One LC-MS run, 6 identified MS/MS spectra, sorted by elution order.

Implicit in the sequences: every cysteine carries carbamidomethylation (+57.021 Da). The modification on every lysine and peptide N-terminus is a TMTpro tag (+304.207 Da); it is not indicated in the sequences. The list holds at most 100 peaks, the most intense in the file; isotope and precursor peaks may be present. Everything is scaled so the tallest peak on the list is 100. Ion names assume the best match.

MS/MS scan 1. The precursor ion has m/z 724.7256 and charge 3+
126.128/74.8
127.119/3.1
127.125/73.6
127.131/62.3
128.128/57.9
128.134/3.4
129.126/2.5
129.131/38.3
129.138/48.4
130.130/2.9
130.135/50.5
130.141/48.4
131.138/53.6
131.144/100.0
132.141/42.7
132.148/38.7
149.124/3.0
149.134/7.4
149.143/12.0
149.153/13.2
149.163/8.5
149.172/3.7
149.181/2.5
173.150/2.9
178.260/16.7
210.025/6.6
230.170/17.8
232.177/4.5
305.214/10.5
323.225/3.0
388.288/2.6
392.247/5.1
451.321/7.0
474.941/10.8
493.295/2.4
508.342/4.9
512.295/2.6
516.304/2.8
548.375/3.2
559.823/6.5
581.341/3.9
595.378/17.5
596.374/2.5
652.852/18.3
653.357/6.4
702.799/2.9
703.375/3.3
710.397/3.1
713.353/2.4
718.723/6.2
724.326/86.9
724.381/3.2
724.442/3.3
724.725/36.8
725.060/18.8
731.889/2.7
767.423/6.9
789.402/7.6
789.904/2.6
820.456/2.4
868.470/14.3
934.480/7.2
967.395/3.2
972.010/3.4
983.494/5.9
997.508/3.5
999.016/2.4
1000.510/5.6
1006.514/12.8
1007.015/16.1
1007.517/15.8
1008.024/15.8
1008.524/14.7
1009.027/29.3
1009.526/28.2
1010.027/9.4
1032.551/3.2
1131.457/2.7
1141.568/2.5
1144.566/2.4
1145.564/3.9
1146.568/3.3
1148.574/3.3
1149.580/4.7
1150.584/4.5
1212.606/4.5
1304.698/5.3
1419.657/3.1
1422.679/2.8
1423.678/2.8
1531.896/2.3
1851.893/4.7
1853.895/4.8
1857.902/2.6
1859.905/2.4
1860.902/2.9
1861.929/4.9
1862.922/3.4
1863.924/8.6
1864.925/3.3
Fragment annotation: 126.128 reporter ion, 127.119 reporter ion, 127.125 reporter ion, 127.131 reporter ion, 128.128 reporter ion, 128.134 reporter ion, 129.126 reporter ion, 129.131 reporter ion, 129.138 reporter ion, 130.130 reporter ion, 130.135 reporter ion, 130.141 reporter ion, 131.138 reporter ion, 131.144 reporter ion, 132.141 reporter ion, 132.148 reporter ion, 305.214 intact tag, 451.321 y1, 508.342 y2, 595.378 y3, 718.723 parent-H2O+++, 724.725 parent+++, 725.060 parent+++ isotope, 868.470 y6, 934.480 b5, 1304.698 b9
Rank 1: QNQCVIISGESGSGK, probability 90%
PTMs: only the fixed ones
Observed mass: 2171.155 Da
Residues the ladder does not order: Q1-V5, I6-G9, E10-G12

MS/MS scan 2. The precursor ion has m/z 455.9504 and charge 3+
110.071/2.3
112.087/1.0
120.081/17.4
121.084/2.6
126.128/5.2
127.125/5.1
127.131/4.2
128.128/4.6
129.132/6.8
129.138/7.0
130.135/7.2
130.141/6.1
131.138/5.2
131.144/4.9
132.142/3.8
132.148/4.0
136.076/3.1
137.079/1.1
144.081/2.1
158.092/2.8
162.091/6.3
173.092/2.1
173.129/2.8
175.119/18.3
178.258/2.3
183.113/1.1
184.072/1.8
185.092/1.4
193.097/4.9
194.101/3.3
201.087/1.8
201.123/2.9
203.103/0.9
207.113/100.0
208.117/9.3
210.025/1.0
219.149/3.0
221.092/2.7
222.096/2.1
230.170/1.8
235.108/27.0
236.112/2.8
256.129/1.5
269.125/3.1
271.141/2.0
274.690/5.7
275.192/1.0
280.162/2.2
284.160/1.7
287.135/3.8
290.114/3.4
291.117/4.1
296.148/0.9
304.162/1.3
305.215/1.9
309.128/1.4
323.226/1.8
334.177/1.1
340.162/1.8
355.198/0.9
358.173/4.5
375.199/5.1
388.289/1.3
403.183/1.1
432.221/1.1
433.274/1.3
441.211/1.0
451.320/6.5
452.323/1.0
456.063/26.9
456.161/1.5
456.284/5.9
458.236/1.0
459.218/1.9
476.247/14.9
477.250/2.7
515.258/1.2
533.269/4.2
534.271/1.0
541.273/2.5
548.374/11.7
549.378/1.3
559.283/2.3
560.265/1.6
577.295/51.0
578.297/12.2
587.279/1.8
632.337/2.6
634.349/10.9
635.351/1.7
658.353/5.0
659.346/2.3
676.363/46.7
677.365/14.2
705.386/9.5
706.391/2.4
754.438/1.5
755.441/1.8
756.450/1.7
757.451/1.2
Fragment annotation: 126.128 reporter ion, 127.125 reporter ion, 127.131 reporter ion, 128.128 reporter ion, 129.132 reporter ion, 129.138 reporter ion, 130.135 reporter ion, 130.141 reporter ion, 131.138 reporter ion, 131.144 reporter ion, 132.142 reporter ion, 132.148 reporter ion, 274.690 y2++, 275.192 y2++ isotope, 305.215 intact tag, 433.274 b2, 451.320 y1, 452.323 y1 isotope, 548.374 y2, 549.378 y2 isotope, 634.349 b5, 635.351 b5 isotope, 705.386 b6, 706.391 b6 isotope
Rank 1: GASGGALPK, probability 90%
PTMs: only the fixed ones
Observed mass: 1364.829 Da
Residues the ladder does not order: G1-A2, S3-G5

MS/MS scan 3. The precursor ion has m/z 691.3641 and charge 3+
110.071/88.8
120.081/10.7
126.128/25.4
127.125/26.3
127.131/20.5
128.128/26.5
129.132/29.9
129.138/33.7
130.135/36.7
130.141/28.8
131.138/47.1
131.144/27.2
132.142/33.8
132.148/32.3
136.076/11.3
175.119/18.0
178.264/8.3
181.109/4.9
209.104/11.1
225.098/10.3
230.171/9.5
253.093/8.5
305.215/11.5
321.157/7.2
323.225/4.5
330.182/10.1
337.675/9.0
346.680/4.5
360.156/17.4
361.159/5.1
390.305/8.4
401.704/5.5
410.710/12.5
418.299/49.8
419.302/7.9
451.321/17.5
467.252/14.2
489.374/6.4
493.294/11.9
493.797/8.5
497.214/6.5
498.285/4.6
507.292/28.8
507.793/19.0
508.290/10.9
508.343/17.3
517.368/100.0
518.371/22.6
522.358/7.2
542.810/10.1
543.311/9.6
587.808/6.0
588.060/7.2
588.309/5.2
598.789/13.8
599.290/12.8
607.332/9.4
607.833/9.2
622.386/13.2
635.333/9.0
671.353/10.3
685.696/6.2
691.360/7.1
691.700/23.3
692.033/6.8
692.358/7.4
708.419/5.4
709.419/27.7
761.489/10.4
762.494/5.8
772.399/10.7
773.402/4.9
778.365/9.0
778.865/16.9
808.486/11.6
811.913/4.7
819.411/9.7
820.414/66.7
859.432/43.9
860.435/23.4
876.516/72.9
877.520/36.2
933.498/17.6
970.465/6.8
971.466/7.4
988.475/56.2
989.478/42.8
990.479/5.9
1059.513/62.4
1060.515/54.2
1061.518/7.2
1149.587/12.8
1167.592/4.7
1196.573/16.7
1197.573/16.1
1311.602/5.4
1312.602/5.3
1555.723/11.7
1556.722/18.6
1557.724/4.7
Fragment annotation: 110.071 H immonium, 120.081 F immonium, 126.128 reporter ion, 127.125 reporter ion, 127.131 reporter ion, 128.128 reporter ion, 129.132 reporter ion, 129.138 reporter ion, 130.135 reporter ion, 130.141 reporter ion, 131.138 reporter ion, 131.144 reporter ion, 132.142 reporter ion, 132.148 reporter ion, 136.076 Y immonium, 175.119 y1, 181.109 int. HA-CO, 209.104 int. HA, 225.098 int. DH-CO, 253.093 int. DH, 305.215 intact tag, 321.157 y2-NH3, 360.156 int. PFD, 361.159 int. PFD isotope, 390.305 a1, 418.299 b1, 419.302 b1 isotope, 489.374 a2, 497.214 int. PFDH, 498.285 b6-H2O++, 507.292 b6++, 507.793 b6++ isotope, 508.290 b6++ 2nd isotope, 517.368 b2, 518.371 b2 isotope, 542.810 b7++, 543.311 b7++ isotope, 598.789 y10++, 599.290 y10++ isotope, 607.332 b8++, 607.833 b8++ isotope, 671.353 y5, 685.696 parent-NH3+++, 691.360 parent+++, 761.489 b4, 762.494 b4 isotope, 772.399 y6, 773.402 y6 isotope, 778.365 y13++, 778.865 y13++ isotope, 859.432 y7, 860.435 y7 isotope, 876.516 b5, 877.520 b5 isotope, 970.465 y8-H2O, 971.466 y8-H2O isotope, 988.475 y8, 989.478 y8 isotope, 990.479 y8 2nd isotope, 1059.513 y9, 1060.515 y9 isotope, 1061.518 y9 2nd isotope, 1196.573 y10, 1197.573 y10 isotope, 1311.602 y11, 1312.602 y11 isotope, 1555.723 y13, 1556.722 y13 isotope, 1557.724 y13 2nd isotope
Rank 1: LVPFDHAESTYGLYR, probability 99%
PTMs: only the fixed ones
Observed mass: 2071.070 Da
Residues the ladder does not order: P3-F4, Y11-Y14
Probable co-eluting peptide: DNTGQIFSVVSNGK, charge 3, m/z 692.05; its peaks: 451.321 y1, 508.343 y2, 622.386 y3, 635.333 b3, 692.358 b4, 709.419 y4, 808.486 y5, 820.414 b5, 933.498 b6, 1167.592 b8

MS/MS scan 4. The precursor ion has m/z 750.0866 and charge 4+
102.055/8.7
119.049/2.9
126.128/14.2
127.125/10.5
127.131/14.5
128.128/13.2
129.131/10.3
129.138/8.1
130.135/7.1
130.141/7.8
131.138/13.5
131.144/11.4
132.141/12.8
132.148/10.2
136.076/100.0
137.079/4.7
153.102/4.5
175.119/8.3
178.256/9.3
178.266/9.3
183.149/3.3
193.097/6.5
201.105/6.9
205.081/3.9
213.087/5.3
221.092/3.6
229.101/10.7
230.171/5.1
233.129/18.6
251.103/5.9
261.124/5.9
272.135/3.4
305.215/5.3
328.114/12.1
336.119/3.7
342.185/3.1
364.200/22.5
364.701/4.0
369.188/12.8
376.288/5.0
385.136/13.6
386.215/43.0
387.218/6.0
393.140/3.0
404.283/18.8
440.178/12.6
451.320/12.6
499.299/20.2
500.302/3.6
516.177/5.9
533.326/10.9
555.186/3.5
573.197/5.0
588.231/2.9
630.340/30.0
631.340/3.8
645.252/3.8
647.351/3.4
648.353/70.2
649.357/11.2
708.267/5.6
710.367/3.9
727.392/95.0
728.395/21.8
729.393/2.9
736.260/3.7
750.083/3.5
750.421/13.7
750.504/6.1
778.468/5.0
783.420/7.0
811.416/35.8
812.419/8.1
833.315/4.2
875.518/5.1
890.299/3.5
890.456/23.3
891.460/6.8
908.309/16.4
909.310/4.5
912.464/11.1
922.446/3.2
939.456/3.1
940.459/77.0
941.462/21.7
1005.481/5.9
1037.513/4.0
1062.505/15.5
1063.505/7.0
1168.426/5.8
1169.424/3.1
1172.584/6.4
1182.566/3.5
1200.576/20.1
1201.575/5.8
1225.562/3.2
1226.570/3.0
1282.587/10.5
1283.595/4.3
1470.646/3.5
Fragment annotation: 102.055 E immonium, 126.128 reporter ion, 127.125 reporter ion, 127.131 reporter ion, 128.128 reporter ion, 129.131 reporter ion, 129.138 reporter ion, 130.135 reporter ion, 130.141 reporter ion, 131.138 reporter ion, 131.144 reporter ion, 132.141 reporter ion, 132.148 reporter ion, 136.076 Y immonium, 137.079 Y immonium isotope, 175.119 y1, 193.097 int. GY-CO, 201.105 int. PM-CO, 213.087 int. PD, 221.092 int. GY, 229.101 int. PM, 233.129 int. PY-CO, 261.124 int. PY, 272.135 y2-NH3, 305.215 intact tag, 328.114 int. PDD, 336.119 int. YGD, 342.185 int. PML, 364.200 y6++, 364.701 y6++ isotope, 369.188 y3-NH3, 376.288 a1, 385.136 int. PDDG, 386.215 y3, 387.218 y3 isotope, 393.140 int. GYGD, 404.283 b1, 499.299 y4, 500.302 y4 isotope, 516.177 int. PDDGM, 533.326 b2, 573.197 int. PDDGMG, 588.231 int. PYPDD, 630.340 y5, 631.340 y5 isotope, 645.252 int. PYPDDG, 648.353 b3, 649.357 b3 isotope, 710.367 y6-NH3, 727.392 y6, 728.395 y6 isotope, 729.393 y6 2nd isotope, 750.083 parent++++, 783.420 a4, 811.416 b4, 812.419 b4 isotope, 890.456 y7, 891.460 y7 isotope, 912.464 a5, 922.446 b5-H2O, 940.459 b5, 941.462 b5 isotope, 1005.481 y8, 1037.513 b6, 1062.505 y9, 1063.505 y9 isotope, 1172.584 a7, 1182.566 b7-H2O, 1200.576 b7, 1201.575 b7 isotope, 1225.562 y10, 1226.570 y10 isotope, 1282.587 y11, 1283.595 y11 isotope, 1470.646 y13
Rank 1: VEDYEPYPDDGMGYGDYPMLPNR, probability 99%
PTMs: only the fixed ones
Observed mass: 2996.317 Da
Residues the ladder does not order: P8-D10, G11-M12, P21-N22

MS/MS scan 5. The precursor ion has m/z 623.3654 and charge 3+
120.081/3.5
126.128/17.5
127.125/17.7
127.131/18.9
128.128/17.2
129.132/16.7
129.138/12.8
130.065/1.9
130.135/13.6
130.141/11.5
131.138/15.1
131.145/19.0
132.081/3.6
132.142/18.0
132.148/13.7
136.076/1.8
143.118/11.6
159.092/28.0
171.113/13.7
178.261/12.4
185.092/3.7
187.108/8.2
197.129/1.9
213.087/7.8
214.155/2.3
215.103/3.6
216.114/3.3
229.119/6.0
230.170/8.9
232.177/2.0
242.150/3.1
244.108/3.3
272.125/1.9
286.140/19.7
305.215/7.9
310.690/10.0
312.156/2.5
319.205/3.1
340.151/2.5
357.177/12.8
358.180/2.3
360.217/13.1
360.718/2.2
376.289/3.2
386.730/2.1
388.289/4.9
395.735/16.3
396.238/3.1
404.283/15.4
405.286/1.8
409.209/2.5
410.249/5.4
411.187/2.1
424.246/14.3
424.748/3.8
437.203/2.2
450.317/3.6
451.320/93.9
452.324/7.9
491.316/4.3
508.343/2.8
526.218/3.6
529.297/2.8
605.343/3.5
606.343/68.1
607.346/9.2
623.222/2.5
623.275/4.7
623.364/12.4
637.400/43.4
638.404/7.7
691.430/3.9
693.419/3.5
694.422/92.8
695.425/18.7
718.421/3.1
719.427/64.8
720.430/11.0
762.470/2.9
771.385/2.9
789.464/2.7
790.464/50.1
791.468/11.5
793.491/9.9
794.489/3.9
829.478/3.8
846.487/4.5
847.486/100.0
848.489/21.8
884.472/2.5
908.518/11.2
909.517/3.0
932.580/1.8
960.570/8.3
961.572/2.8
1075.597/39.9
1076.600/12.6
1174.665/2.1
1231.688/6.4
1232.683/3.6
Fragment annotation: 126.128 reporter ion, 127.125 reporter ion, 127.131 reporter ion, 128.128 reporter ion, 129.132 reporter ion, 129.138 reporter ion, 130.135 reporter ion, 130.141 reporter ion, 131.138 reporter ion, 131.145 reporter ion, 132.142 reporter ion, 132.148 reporter ion, 143.118 int. GL-CO, 159.092 W immonium, 171.113 int. GL, 187.108 int. DV-CO, 215.103 int. DV, 216.114 int. GW-CO, 229.119 int. DL, 242.150 int. LAG, 244.108 int. GW, 272.125 int. DVG, 286.140 int. GLD, 305.215 intact tag, 310.690 y2-NH3++, 319.205 y2++, 357.177 int. DLAG, 358.180 int. DLAG isotope, 376.289 a1, 404.283 b1, 405.286 b1 isotope, 451.320 y1, 452.324 y1 isotope, 491.316 b2, 606.343 b3, 607.346 b3 isotope, 623.364 parent+++, 637.400 y2, 638.404 y2 isotope, 691.430 a4, 694.422 y3, 695.425 y3 isotope, 719.427 b4, 720.430 b4 isotope, 762.470 a5, 790.464 b5, 791.468 b5 isotope, 793.491 y4, 794.489 y4 isotope, 829.478 b6-H2O, 847.486 b6, 848.489 b6 isotope, 908.518 y5, 909.517 y5 isotope, 932.580 a7, 960.570 b7, 961.572 b7 isotope, 1075.597 b8, 1076.600 b8 isotope, 1174.665 b9, 1231.688 b10, 1232.683 b10 isotope
Rank 1: VSDLAGLDVGWK, probability 99%
PTMs: only the fixed ones
Observed mass: 1867.074 Da
Residues the ladder does not order: none

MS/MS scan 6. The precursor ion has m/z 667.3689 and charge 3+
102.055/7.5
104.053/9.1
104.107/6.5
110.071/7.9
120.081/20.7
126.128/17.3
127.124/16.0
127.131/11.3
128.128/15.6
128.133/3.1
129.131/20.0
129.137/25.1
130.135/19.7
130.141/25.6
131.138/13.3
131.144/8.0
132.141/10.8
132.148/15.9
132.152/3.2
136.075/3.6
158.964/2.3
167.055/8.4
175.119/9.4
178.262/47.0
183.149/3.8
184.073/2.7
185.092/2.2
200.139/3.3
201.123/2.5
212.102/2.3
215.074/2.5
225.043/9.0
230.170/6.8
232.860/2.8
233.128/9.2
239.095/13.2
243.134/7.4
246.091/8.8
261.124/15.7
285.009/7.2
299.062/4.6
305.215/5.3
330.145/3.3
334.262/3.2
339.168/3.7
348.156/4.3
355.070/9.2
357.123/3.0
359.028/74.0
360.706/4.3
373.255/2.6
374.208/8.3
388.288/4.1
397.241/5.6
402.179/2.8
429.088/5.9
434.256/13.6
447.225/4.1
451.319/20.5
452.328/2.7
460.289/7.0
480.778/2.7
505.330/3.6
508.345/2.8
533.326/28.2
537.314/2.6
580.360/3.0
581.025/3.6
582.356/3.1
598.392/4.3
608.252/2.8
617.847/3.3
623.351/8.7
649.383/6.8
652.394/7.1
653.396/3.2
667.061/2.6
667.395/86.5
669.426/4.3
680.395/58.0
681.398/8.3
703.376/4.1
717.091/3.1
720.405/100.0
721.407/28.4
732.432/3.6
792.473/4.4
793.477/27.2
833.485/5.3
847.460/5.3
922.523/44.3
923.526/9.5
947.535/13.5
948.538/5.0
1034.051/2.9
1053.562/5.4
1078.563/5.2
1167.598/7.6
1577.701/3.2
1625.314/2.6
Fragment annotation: 102.055 E immonium, 104.053 M immonium, 120.081 F immonium, 126.128 reporter ion, 127.124 reporter ion, 127.131 reporter ion, 128.128 reporter ion, 128.133 reporter ion, 129.131 reporter ion, 129.137 reporter ion, 130.135 reporter ion, 130.141 reporter ion, 131.138 reporter ion, 131.144 reporter ion, 132.141 reporter ion, 132.148 reporter ion, 132.152 reporter ion, 136.075 Y immonium, 175.119 y1, 233.128 int. PY-CO, 243.134 int. LE, 246.091 int. MN, 261.124 int. PY, 305.215 intact tag, 330.145 int. PYS-H2O, 348.156 int. PYS, 360.706 y6++, 373.255 y3, 374.208 int. IPY, 434.256 b1, 447.225 int. PYSV, 460.289 y4, 505.330 a2, 533.326 b2, 623.351 y5, 652.394 a3, 653.396 a3 isotope, 680.395 b3, 681.398 b3 isotope, 703.376 y6-NH3, 720.405 y6, 721.407 y6 isotope, 793.477 b4, 833.485 y7, 922.523 b5, 923.526 b5 isotope, 947.535 y8, 948.538 y8 isotope, 1053.562 b6, 1078.563 y9, 1167.598 b7
Rank 1: EVFLEMNIPYSVVR, probability 99%
PTMs: only the fixed ones
Observed mass: 1999.085 Da
Residues the ladder does not order: none

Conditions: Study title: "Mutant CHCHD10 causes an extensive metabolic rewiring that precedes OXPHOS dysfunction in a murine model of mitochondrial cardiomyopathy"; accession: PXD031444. The specimen is from Mus musculus. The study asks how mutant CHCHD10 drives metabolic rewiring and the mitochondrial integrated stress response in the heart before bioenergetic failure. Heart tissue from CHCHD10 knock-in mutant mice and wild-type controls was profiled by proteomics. Sample conditions: material: heart. The peptides result from digestion with trypsin. Instrument and fragmentation method: Orbitrap Fusion Lumos, HCD.